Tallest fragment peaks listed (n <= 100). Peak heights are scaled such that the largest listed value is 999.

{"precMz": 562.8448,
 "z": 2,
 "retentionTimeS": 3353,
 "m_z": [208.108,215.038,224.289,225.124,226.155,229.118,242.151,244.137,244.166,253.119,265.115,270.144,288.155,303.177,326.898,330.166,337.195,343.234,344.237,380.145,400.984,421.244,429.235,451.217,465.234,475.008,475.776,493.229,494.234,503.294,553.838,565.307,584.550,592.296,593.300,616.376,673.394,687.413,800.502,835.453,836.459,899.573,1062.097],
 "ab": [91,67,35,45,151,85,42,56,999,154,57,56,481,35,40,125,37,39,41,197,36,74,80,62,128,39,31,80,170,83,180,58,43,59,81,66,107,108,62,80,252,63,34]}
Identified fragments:
* 208.11 = b2-H2O
* 303.18 = y3
* 421.24 = b4-NH3
* 503.29 = y4
* 553.84 = parent-H2O^2
* 616.38 = y5
* 687.41 = y6
* 800.50 = y7
* 899.57 = y8
Proposed sequence: QPVLAIK(+72.02)GAR (high, 90%)
Theoretical neutral mass: 1123.6713 Da | Mass error: +3.3 ppm | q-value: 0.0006 | Organism: Homo sapiens | Order taken from the database: Q1-P2, G8-R10

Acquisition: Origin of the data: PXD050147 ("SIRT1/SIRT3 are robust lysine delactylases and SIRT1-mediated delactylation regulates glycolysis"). The sample originates from Homo sapiens. Conditions of this sample: strain: HepG2; material: cells; health: hepatoblastoma; genotype: SIRT1 knockout; extract: lysine lactylation peptide enrichment (pan anti-Kla). The peptides result from digestion with trypsin. The measurements used Q Exactive HF as the mass spectrometer and HCD for fragmentation.